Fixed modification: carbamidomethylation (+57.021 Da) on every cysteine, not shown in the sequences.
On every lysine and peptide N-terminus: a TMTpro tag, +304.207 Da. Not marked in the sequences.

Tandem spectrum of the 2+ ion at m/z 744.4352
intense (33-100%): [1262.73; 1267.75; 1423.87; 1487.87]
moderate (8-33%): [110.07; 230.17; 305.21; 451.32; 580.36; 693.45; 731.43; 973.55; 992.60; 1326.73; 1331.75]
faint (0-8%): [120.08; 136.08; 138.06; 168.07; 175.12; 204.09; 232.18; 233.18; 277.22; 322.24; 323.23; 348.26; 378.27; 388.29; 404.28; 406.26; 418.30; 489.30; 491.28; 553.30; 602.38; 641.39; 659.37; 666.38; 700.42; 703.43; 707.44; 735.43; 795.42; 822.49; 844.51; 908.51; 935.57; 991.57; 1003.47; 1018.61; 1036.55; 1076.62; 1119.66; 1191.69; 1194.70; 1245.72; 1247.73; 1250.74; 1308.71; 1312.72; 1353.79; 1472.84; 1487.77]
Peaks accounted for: [(305.21, "intact tag"), (378.27, "a1+"), (406.26, "b1+"), (451.32, "y1+"), (489.30, "b2-CH4SO+"), (553.30, "b2+"), (580.36, "y2+"), (602.38, "b3-CH4SO+"), (666.38, "b3+"), (693.45, "y3+"), (731.43, "b4-CH4SO+"), (735.43, "precursor-H2O++"), (795.42, "b4+"), (822.49, "y4+"), (844.51, "b5-CH4SO+"), (908.51, "b5+"), (935.57, "y5+"), (973.55, "b6-CH4SO+"), (1018.61, "y6-CH4SO+"), (1487.87, "precursor+")]
Peptide: TM(+15.99)LELEK
Certainty: high, 90%
PTMs: oxidation on M2
Chemical formula: C53[13C]14H116N10[15N]4O20S
Calculated mass: 1486.8562 Da
Share of listed intensity explained: 30%
Protein: Secernin-1 (Scrn1, Q6AY84)
Location: 371-377
Organism: Rattus norvegicus
Order taken from the database: none

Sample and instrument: The sample analysed here came from Rattus norvegicus. The sample: material: hippocampus; time: young adult (8 weeks old at start); tmt mix: ethanol gavage and water gavage rats; fraction: 4. The proteins were cleaved with trypsin. Recorded on Q Exactive HF.